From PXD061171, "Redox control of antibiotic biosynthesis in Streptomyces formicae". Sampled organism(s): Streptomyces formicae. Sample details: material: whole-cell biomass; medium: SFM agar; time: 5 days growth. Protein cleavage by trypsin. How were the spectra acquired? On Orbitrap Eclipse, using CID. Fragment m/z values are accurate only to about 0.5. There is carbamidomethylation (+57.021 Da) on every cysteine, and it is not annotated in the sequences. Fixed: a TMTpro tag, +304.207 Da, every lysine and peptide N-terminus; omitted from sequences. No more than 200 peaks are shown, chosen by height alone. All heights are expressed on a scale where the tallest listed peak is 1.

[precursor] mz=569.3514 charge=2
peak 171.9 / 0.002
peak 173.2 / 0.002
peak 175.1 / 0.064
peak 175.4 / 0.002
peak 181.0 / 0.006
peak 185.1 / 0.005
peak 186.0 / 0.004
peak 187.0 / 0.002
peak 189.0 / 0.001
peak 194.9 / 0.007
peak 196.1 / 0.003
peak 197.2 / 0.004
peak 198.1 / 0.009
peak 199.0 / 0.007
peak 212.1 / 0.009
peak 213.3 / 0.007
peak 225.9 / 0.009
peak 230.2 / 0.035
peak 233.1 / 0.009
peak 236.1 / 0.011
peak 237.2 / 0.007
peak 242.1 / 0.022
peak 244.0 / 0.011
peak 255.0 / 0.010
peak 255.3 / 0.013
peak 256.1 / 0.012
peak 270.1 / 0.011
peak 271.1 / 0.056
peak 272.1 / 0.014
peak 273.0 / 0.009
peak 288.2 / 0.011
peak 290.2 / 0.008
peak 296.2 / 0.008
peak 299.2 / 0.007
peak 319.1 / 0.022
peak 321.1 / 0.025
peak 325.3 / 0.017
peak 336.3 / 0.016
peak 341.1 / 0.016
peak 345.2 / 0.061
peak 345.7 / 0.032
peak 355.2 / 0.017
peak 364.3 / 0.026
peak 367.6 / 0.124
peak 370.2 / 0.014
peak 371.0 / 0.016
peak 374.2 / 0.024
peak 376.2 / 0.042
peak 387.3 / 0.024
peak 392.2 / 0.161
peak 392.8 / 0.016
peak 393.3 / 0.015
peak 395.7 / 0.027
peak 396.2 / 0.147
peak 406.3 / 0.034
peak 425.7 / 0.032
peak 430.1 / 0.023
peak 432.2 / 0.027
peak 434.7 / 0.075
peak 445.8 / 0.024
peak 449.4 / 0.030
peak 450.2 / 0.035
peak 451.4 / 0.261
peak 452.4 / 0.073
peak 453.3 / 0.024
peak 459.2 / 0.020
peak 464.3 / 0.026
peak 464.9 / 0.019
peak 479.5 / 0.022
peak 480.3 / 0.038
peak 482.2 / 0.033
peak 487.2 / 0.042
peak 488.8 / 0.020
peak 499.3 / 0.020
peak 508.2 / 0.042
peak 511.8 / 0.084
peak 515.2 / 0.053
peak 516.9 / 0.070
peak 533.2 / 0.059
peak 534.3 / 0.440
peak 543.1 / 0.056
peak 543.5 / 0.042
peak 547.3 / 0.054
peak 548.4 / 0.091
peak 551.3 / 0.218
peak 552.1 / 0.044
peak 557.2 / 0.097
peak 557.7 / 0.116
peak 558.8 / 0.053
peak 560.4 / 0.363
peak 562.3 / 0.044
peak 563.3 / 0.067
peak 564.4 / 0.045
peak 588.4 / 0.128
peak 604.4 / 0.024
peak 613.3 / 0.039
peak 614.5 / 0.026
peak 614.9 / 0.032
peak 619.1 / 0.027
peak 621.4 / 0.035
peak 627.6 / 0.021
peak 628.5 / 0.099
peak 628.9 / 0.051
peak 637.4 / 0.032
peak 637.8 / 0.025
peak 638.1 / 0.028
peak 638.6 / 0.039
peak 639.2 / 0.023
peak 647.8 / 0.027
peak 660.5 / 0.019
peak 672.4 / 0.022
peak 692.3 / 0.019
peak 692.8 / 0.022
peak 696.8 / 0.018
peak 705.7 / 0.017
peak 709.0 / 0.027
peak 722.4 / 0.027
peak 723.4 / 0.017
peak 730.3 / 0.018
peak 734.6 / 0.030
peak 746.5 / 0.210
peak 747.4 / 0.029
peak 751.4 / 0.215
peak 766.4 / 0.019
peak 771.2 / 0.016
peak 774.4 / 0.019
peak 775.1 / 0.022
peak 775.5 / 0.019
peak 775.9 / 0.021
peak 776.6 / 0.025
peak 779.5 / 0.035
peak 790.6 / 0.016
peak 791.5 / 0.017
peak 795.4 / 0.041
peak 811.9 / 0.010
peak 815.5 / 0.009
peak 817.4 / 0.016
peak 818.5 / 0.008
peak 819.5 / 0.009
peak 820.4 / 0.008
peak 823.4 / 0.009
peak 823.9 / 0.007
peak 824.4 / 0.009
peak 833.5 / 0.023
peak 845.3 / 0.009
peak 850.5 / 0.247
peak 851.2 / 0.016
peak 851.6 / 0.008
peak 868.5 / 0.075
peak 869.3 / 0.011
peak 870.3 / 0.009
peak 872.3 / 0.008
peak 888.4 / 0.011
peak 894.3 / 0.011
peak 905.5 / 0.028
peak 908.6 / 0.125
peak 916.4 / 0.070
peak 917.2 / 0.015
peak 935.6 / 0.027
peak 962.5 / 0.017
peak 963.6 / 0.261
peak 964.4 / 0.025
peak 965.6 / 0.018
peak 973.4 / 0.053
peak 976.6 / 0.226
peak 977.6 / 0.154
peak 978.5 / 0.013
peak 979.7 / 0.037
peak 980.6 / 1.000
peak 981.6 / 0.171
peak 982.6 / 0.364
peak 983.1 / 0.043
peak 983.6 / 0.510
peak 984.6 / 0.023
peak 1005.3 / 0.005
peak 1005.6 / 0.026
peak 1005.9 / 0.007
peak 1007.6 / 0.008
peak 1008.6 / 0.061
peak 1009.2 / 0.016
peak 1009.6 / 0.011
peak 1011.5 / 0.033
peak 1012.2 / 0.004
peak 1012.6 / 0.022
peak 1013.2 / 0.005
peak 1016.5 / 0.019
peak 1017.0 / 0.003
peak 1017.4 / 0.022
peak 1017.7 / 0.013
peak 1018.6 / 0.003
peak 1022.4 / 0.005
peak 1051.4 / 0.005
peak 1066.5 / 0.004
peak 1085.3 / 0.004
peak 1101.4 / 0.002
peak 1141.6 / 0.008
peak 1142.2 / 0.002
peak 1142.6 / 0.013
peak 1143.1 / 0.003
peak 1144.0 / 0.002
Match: SPVYVLR
P(correct): 0.90
Modifications: only the fixed ones; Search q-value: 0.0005; Protein: TraB protein (KY5_2571, A0A291Q7A6); Residues: 139-145; Protein's organism: Streptomyces formicae; Order not fixed by the main ion series: P2-V3
Peak labels: 175.1: y1+; 387.3: y3+; 746.5: y6+; 392.2: b1+; 588.4: b3+; 751.4: b4+; 850.5: b5+; 963.6: b6+; 271.1: y2-NH3+; 364.3: a1+; 747.4: y6+ 13C